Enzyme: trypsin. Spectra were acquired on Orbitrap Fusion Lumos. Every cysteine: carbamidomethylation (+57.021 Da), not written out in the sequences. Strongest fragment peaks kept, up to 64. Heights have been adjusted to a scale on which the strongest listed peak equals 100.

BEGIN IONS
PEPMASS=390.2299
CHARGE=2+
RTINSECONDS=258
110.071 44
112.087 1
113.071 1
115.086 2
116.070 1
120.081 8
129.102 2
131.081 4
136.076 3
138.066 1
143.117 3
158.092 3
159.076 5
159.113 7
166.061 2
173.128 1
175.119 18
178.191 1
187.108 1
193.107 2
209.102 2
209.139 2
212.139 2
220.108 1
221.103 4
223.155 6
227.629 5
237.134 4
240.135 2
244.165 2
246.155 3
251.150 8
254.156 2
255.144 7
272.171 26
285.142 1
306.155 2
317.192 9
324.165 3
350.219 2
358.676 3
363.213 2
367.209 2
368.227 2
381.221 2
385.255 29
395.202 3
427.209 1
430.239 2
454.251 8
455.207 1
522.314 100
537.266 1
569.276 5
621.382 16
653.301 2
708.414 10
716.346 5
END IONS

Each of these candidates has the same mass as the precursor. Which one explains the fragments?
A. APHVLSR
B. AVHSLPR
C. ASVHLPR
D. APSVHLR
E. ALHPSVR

C fits best.

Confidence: 0.99
Ions assigned: 522.314 (y4), 110.071 (H immonium), 385.255 (y3), 272.171 (y2), 175.119 (y1), 621.382 (y5), 708.414 (y6), 251.150 (int(HL)), 255.144 (y2-NH3), 159.113 (int(SV-CO)), 223.155 (int(HL-CO)), 159.076 (b2), 237.134 (int(VH)), 131.081 (a2), 324.165 (int(SVH)), 395.202 (b4), 158.092 (y1-NH3), 350.219 (int(VHL)), 368.227 (y3-NH3), 240.135 (b3-H2O), 367.209 (a4), 209.139 (int(VH-CO)), 306.155 (int(SVH-H2O)), 381.221 (p-H2O²⁺), 112.087 (R-NH3 immonium), 187.108 (int(SV))